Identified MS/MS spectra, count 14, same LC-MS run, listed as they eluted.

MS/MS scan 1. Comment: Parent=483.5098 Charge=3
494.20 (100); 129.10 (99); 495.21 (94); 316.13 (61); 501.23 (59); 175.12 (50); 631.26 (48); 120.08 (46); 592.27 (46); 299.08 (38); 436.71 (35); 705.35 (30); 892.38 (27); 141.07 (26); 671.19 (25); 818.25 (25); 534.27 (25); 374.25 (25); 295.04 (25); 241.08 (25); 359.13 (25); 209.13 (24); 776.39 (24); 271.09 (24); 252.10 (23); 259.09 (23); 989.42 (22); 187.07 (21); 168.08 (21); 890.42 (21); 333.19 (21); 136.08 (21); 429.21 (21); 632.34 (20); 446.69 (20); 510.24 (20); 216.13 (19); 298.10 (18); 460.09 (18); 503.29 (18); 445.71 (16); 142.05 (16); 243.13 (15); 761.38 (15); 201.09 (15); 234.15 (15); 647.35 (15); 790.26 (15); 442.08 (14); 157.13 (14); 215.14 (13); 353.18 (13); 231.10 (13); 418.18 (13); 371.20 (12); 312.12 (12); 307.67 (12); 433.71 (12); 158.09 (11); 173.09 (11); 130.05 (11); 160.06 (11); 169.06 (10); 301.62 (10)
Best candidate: HC[+58.0055]C[+58.0055]PGGFHC[+58.0055]SAR (90%)
Source protein: Progranulin (Grn, P28798)
Position in protein: 553-564
Assignments:
y1 175.12
y3 333.19
y4 494.20
y5 631.26
y5^2 316.13
y7^2 418.18
y8 892.38
y8^2 446.69
y9 989.42
y9^2 495.21
b2 299.08
b3 460.09
b6 671.19
y1-NH3 158.09
b3-H2O 442.08
a2 271.09
imm. F 120.08

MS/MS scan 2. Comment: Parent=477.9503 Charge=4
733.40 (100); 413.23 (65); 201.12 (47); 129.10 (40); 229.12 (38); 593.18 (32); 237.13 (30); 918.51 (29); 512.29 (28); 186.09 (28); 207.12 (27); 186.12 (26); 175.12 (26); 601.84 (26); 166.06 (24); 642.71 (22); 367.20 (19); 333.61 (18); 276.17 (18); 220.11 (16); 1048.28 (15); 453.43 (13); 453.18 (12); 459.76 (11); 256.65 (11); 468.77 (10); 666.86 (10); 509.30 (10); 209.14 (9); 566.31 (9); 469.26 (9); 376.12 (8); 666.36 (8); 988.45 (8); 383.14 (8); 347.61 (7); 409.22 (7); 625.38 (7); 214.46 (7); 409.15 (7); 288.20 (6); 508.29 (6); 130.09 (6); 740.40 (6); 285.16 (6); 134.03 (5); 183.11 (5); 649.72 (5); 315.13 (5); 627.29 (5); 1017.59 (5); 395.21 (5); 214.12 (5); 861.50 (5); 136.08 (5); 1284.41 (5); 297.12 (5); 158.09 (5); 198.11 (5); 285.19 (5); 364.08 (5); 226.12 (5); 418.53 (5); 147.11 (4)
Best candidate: VHC[+58.0055]C[+58.0055]PHGASC[+58.0055]DLVHTR (90%)
Source protein: Progranulin (Grn, P28798)
Position in protein: 161-176
Assignments:
y1 175.12
y2 276.17
y3 413.23
y3^2 207.12
y4 512.29
y4^2 256.65
y5 625.38
y6 740.40
y8 988.45
y11^2 627.29
y11^3 418.53
y15^4 453.18
b2 237.13
b11 1284.41
b11^2 642.71
y1-NH3 158.09
y3-H2O 395.21
y3-H2O^2 198.11
a2 209.14
int(SC[+58.0055]D) 364.08
y15^4 13C 453.43

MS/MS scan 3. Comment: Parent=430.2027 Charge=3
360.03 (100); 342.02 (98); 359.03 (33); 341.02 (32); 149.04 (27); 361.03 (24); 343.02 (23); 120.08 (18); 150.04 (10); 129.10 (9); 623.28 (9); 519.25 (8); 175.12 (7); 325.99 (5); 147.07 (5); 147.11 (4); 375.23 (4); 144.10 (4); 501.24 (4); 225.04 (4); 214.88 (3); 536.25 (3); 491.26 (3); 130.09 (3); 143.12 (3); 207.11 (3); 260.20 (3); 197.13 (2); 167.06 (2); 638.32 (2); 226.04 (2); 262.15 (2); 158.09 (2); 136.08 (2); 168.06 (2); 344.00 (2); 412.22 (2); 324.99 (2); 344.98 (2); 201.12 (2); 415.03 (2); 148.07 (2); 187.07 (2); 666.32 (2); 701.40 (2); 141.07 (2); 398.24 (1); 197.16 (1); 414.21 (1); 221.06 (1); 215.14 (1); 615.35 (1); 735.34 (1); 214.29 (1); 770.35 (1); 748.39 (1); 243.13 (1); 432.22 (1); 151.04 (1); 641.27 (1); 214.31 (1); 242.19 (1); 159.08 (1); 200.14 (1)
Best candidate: RSTSSFSC[+58.0055]LSR (90%)
Source protein: Keratin, type II cytoskeletal 2 epidermal (KRT2, P35908)
Position in protein: 35-45
Assignments:
y1 175.12
y2 262.15
y3 375.23
y4 536.25
y5 623.28
y6 770.35
b4 432.22
b5 519.25
b6 666.32
y1-NH3 158.09
b4-H2O 414.21
b5-H2O 501.24
b7-H2O 735.34
a5 491.26
a6 638.32
imm. F 120.08

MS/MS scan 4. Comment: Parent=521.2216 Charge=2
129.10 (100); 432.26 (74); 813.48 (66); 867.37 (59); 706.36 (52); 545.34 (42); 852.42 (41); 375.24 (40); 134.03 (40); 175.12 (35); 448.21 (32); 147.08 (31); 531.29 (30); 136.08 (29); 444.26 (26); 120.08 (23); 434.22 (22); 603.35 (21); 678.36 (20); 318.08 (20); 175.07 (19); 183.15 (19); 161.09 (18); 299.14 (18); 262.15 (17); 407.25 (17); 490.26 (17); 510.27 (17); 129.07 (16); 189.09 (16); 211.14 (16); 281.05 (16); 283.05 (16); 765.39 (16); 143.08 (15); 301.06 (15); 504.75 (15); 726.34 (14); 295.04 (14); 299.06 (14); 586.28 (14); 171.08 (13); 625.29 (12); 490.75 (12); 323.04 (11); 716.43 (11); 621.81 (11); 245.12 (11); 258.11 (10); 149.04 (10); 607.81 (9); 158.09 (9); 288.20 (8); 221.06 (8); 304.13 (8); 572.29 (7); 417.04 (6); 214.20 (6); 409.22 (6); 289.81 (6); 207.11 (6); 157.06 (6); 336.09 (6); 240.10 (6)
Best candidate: SSC[+58.0055]C[+58.0055]LGLSR (90%)
Source protein: Unconventional myosin-XVIIIa (Myo18a, Q9JMH9)
Position in protein: 1157-1165
Assignments:
y1 175.12
y2 262.15
y3 375.24
y4 432.26
y5 545.34
y6 706.36
y7 867.37
b2 175.07
b3 336.09
y1-NH3 158.09
y2-NH3 245.12
b2-H2O 157.06
b3-H2O 318.08
a2 147.08

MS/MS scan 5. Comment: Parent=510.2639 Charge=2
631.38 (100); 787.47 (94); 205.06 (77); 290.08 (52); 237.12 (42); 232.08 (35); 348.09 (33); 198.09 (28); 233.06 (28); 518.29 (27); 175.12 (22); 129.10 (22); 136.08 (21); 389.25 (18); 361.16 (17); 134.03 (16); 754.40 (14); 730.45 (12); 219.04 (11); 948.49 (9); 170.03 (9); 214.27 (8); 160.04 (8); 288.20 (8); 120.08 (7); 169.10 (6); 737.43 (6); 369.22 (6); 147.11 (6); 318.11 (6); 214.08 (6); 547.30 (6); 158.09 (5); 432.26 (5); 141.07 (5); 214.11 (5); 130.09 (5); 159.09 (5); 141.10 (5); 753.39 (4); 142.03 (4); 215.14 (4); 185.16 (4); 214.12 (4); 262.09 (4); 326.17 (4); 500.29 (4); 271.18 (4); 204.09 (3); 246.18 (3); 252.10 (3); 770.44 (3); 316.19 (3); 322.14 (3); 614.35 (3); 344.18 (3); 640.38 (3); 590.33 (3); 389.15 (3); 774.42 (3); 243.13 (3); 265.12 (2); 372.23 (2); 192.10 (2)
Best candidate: AC[+58.0055]GVLETIR (90%)
Assignments:
y1 175.12
y2 288.20
y3 389.25
y4 518.29
y5 631.38
y5^2 316.19
y6 730.45
y7 787.47
y8 948.49
b2 233.06
b3 290.08
b4 389.15
y1-NH3 158.09
y2-NH3 271.18
y3-NH3 372.23
y4-H2O 500.29
y5-NH3 614.35
y7-NH3 770.44
a2 205.06
a3 262.09
a4 361.16
int(TI) 215.14
int(C[+58.0055]G) 219.04
int(LE) 243.13
int(C[+58.0055]GV) 318.11

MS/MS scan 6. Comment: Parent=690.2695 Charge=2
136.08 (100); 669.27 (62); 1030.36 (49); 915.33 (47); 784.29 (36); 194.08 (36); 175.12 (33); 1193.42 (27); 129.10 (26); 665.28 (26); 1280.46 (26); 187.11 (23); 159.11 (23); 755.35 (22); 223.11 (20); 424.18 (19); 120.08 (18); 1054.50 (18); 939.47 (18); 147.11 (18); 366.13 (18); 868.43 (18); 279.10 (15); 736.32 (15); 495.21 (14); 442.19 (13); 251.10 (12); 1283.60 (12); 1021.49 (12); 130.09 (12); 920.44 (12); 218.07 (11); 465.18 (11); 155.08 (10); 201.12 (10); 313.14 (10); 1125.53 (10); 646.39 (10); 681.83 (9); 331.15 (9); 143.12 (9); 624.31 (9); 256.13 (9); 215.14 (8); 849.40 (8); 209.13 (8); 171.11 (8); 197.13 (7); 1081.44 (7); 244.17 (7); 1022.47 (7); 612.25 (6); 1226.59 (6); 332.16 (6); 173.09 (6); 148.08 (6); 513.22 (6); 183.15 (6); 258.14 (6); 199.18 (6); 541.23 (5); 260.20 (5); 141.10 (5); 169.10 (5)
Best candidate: VSYDMDGFC[+58.0055]ER (90%)
Source protein: Unconventional myosin-Ie (Myo1e, E9Q634)
Position in protein: 511-521
Assignments:
y1 175.12
y3 465.18
y4 612.25
y5 669.27
y6 784.29
y7 915.33
y8 1030.36
y9 1193.42
y10 1280.46
b2 187.11
b2-H2O 169.10
b3-H2O 332.16
a2 159.11
int(SY-CO) 223.11
int(SY) 251.10
int(YD) 279.10
int(SYD) 366.13
imm. F 120.08
imm. Y 136.08

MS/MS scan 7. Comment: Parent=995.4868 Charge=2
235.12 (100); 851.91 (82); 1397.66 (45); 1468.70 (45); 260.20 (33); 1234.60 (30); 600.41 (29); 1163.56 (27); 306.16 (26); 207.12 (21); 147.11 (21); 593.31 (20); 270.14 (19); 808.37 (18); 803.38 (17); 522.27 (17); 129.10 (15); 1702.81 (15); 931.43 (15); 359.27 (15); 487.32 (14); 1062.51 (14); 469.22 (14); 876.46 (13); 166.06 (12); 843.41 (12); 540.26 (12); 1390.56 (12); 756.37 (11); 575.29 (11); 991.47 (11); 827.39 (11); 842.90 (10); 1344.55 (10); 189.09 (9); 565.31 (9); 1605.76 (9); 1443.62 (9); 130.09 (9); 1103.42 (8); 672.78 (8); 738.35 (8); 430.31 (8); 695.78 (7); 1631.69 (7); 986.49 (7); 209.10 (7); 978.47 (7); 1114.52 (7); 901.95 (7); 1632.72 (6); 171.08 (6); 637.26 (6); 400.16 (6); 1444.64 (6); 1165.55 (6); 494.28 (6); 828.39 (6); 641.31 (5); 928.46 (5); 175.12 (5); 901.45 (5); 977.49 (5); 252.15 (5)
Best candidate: STVPHAYATADC[+58.0055]DLGAVLK (90%)
Source protein: Pyruvate dehydrogenase protein X component, mitochondrial (Pdhx, Q8BKZ9)
Position in protein: 296-314
Assignments:
y1 147.11
y2 260.20
y3 359.27
y4 430.31
y5 487.32
y6 600.41
y9 991.47
y10 1062.51
y11 1163.56
y12 1234.60
y13 1397.66
y14 1468.70
y15 1605.76
y15^2 803.38
y16 1702.81
y16^2 851.91
y17^2 901.45
b2 189.09
b5 522.27
b6 593.31
b7 756.37
b9 928.46
b11 1114.52
b13 1390.56
b13^2 695.78
b16 1631.69
y1-H2O 129.10
y1-NH3 130.09
y16-H2O^2 842.90
b2-H2O 171.08
b3-H2O 270.14
b6-H2O 575.29
b7-H2O 738.35
a5 494.28
a6 565.31
precursor-H2O^2 986.49
int(PH-CO) 207.12
int(HA) 209.10
int(PH) 235.12
int(PHA) 306.16
int(PHAY) 469.22
int(PHAYA) 540.26
int(PHAYAT) 641.31
y16-H2O^2 13C 843.41
y17^2 13C 901.95

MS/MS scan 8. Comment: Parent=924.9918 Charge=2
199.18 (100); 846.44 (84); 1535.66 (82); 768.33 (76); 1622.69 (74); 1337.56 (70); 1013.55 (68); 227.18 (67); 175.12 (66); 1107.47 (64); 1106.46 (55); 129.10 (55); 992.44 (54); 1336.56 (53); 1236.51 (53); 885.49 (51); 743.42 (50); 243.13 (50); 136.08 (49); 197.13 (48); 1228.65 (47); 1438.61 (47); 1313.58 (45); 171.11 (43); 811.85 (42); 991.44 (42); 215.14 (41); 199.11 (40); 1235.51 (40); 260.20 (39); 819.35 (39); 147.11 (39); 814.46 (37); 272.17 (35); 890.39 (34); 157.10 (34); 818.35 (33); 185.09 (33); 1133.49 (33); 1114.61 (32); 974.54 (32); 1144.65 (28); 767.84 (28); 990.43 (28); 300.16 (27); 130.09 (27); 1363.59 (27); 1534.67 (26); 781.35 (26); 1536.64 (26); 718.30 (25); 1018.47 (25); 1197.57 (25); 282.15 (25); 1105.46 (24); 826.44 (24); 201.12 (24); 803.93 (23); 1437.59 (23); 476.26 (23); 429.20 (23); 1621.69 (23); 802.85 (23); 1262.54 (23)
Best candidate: ELLGEYGLKPQC[+58.0055]TVIK (90%)
Source protein: Ubiquitin-like protein ISG15 (Isg15, Q64339)
Position in protein: 133-148
Assignments:
y1 147.11
y2 260.20
y7 846.44
y8 974.54
y10 1144.65
y14^2 803.93
b2 243.13
b11 1228.65
y1-H2O 129.10
y1-NH3 130.09
a2 215.14
imm. Y 136.08

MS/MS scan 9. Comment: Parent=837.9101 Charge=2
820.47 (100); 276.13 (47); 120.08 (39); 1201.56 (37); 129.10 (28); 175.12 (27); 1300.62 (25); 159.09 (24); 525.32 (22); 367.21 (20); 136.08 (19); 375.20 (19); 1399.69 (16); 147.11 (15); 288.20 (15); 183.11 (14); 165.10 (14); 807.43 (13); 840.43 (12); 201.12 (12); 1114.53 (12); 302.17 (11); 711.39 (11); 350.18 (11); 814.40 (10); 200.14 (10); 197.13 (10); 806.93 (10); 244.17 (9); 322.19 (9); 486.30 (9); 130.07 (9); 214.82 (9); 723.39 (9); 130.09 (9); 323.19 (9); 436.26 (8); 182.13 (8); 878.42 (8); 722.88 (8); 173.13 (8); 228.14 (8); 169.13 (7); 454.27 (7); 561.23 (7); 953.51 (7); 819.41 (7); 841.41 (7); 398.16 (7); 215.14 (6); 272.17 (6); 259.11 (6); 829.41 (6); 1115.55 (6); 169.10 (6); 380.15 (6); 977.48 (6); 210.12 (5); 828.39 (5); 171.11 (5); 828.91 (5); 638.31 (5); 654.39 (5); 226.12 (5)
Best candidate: FQVVSC[+58.0055]IEGEPGPVR (90%)
Source protein: Katanin p80 WD40 repeat-containing subunit B1 (Katnb1, Q8BG40)
Position in protein: 221-235
Assignments:
y1 175.12
y5 525.32
y7 711.39
y8 840.43
y9 953.51
y10 1114.53
y11 1201.56
y12 1300.62
y13 1399.69
b2 276.13
b3 375.20
b2-NH3 259.11
precursor-H2O^2 828.91
precursor-NH3^2 829.41
imm. F 120.08

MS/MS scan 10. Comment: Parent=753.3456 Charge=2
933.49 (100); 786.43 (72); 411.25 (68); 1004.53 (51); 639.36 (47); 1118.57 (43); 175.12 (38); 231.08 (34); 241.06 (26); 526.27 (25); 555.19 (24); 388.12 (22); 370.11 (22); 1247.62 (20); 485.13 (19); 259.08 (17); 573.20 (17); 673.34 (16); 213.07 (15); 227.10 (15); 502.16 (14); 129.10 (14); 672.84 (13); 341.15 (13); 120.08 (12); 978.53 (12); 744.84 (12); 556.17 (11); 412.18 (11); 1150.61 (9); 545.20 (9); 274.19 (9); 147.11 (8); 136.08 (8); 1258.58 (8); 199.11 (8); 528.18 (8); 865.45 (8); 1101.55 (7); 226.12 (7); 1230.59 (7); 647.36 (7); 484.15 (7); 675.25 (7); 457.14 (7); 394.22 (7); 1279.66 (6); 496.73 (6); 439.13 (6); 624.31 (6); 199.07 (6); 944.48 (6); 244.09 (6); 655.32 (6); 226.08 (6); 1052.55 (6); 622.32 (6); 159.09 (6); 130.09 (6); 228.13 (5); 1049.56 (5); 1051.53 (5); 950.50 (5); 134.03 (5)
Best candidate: C[+58.0055]PENAFFLDHVR (90%)
Source protein: Unconventional myosin-Ic (Myo1c, Q9WTI7)
Position in protein: 802-813
Assignments:
y1 175.12
y2 274.19
y3 411.25
y4 526.27
y5 639.36
y6 786.43
y7 933.49
y8 1004.53
y9 1118.57
y10 1247.62
y10^2 624.31
y11^2 672.84
b2 259.08
b3 388.12
b4 502.16
b5 573.20
y3-NH3 394.22
y9-NH3 1101.55
y10-NH3 1230.59
b2-H2O 241.06
b3-H2O 370.11
b4-H2O 484.15
b4-NH3 485.13
b5-H2O 555.19
b5-NH3 556.17
a1 134.03
a2 231.08
a5 545.20
precursor-NH3^2 744.84
int(PE-CO) 199.11
int(EN-H2O) 226.08
int(PE) 227.10
int(EN) 244.09
int(PEN) 341.15
int(PENA) 412.18
imm. F 120.08
y11^2 13C 673.34

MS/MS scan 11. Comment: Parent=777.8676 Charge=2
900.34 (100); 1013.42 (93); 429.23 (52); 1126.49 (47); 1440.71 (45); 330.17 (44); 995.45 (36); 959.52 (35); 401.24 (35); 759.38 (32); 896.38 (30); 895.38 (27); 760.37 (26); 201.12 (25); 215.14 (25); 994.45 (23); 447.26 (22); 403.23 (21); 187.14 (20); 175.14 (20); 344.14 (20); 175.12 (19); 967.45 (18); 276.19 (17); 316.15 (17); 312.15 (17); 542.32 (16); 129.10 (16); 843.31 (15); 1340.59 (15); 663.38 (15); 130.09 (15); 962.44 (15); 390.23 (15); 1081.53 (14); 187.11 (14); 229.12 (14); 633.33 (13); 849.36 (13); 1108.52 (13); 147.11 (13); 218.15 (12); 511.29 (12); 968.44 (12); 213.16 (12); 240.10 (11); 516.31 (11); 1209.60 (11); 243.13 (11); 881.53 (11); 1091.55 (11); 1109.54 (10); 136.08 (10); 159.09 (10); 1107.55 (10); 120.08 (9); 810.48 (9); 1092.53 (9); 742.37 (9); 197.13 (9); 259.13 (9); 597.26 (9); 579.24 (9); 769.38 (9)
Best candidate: ITDVIIGFQAC[+58.0055]C[+58.0055]R (90%)
Source protein: Myosin-9 (Myh9, Q8VDD5)
Position in protein: 779-791
Assignments:
y1 175.12
y6 843.31
y7 900.34
y8 1013.42
y9 1126.49
y11 1340.59
b2 215.14
b3 330.17
b4 429.23
b5 542.32
b2-H2O 197.13
b3-H2O 312.15
a2 187.14
a4 401.24
int(TDV) 316.15
imm. F 120.08

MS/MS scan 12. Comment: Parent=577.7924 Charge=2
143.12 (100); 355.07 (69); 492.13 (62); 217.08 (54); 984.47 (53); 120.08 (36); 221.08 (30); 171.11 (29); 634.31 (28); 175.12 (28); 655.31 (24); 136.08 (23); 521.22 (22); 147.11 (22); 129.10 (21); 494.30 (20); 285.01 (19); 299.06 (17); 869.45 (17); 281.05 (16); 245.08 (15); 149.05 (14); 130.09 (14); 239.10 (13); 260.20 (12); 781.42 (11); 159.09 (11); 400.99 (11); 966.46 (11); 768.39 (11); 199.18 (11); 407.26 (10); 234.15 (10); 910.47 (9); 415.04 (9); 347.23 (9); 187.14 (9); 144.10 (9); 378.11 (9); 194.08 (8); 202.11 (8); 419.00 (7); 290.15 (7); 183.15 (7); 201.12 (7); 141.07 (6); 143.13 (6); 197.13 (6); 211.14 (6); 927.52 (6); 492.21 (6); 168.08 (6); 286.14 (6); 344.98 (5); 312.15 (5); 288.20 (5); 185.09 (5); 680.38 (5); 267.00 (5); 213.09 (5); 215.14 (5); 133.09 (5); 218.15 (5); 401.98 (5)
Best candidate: AVDTIC[+58.0055]SFLK (90%)
Source protein: 2'-5'-oligoadenylate synthase 3 (Oas3, Q8VI93)
Position in protein: 827-836
Assignments:
y1 147.11
y2 260.20
y3 407.26
y4 494.30
y5 655.31
y6 768.39
y7 869.45
y8 984.47
b2 171.11
b3 286.14
y1-H2O 129.10
y1-NH3 130.09
y8-H2O 966.46
a2 143.12
imm. F 120.08

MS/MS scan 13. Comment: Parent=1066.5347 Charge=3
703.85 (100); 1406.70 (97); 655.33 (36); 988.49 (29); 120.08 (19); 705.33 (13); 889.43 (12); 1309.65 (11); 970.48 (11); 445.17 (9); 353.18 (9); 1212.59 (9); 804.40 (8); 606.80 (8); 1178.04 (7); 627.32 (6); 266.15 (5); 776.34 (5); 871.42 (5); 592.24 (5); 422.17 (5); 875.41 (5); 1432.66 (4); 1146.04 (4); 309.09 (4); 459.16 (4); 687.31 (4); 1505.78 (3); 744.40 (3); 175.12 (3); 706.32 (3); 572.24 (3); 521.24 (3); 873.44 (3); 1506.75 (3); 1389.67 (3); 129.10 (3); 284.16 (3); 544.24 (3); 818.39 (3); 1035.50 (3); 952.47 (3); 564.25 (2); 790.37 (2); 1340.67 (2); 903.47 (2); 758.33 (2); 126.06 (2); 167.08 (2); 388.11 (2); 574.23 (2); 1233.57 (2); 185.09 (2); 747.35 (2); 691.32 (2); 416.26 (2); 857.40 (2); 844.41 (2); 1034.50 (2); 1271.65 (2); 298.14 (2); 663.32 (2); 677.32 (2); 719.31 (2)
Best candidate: VLSGSSSEAAVPSVC[+58.0055]FLVPPPNQEAQEAVAR (90%)
Source protein: Plectin (Plec, Q9QXS1)
Position in protein: 986-1016
Assignments:
y1 175.12
y4 416.26
y7 744.40
y8 873.44
y11 1212.59
y11^2 606.80
y12 1309.65
y12^2 655.33
y13 1406.70
y13^2 703.85
y14 1505.78
b8 747.35
b9 818.39
b10 889.43
b11 988.49
b14 1271.65
b15 1432.66
y13-NH3 1389.67
b10-H2O 871.42
b11-H2O 970.48
int(PS-H2O) 167.08
int(PS) 185.09
int(VPS-H2O) 266.15
int(VPS) 284.16
int(C[+58.0055]F) 309.09
int(C[+58.0055]FL) 422.17
int(PSVC[+58.0055]) 445.17
int(VC[+58.0055]FL) 521.24
int(PSVC[+58.0055]F) 592.24
imm. F 120.08

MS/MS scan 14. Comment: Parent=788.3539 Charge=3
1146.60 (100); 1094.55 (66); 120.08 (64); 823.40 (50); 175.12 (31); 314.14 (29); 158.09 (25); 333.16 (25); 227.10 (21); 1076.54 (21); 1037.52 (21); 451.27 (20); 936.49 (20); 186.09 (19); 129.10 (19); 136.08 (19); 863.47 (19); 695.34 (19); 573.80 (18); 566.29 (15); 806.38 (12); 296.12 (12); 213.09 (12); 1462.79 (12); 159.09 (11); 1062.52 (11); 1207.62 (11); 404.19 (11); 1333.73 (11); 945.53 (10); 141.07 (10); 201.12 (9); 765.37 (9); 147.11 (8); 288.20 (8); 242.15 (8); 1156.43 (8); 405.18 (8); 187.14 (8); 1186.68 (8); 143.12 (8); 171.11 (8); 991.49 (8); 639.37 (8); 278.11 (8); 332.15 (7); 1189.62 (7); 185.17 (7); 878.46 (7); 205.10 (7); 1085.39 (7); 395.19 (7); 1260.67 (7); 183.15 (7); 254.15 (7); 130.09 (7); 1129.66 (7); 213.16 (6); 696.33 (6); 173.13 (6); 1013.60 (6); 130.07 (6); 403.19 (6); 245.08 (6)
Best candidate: NAFAC[+58.0055]FDEEAIGTIQEDYLR (90%)
Assignments:
y1 175.12
y2 288.20
y3 451.27
y4 566.29
y5 695.34
y6 823.40
y7 936.49
y8 1037.52
y9 1094.55
y10 1207.62
b2 186.09
b3 333.16
b4 404.19
b9 1085.39
b10 1156.43
y6-NH3 806.38
y6-H2O^2 403.19
y9-H2O 1076.54
y10-H2O 1189.62
y11-H2O 1260.67
a2 158.09
int(IG-CO) 143.12
int(IG) 171.11
int(IQ) 242.15
int(DE) 245.08
imm. F 120.08
imm. Y 136.08

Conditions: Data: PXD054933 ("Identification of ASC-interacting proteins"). The sample analysed here came from Mus musculus. Immunoprecipitation-mass spectrometry with an anti-ASC antibody was used to find proteins that interact with ASC during NLRP3 inflammasome stimulation. Wild-type and Asc knockout mouse bone marrow-derived macrophages were stimulated with LPS and ATP. The knockout IP serves as the background control. Sample conditions: material: bone marrow-derived macrophages; genotype: wild type; treatment: LPS plus ATP; dose: LPS 500 ng/mL, ATP 5 mM; extract: anti-ASC immunoprecipitation. Cleaved with trypsin. Fragment spectra were generated by HCD and measured on Q Exactive HF.